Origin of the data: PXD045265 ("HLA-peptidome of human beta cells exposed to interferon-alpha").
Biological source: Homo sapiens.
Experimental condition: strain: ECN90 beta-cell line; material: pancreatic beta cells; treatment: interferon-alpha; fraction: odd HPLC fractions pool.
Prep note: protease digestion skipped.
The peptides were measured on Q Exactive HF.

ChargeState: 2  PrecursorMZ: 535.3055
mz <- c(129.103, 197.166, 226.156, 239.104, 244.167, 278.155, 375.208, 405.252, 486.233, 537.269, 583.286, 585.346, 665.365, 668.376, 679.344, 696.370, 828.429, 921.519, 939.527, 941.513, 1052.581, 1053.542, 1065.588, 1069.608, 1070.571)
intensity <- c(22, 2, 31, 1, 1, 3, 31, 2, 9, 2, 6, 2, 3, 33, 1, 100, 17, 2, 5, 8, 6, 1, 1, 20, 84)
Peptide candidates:
#1 KIYKIGQGY (prob. 0.90)
Calculated monoisotopic mass: 1068.5968 Da
Intensity explained: 13%
Protein: Large ribosomal subunit protein uL3 (RPL3, P39023)
Location: 283-291
Protein's organism: Homo sapiens
Observed mass: 1068.596 Da
Order not shown by the fragments: I5-Q7, G8-Y9
Assigned peaks: [(1069.61, "precursor+"), (828.43, "y7+"), (941.51, "y8+"), (665.37, "y6+"), (537.27, "y5+"), (405.25, "b3+"), (239.10, "y2+")]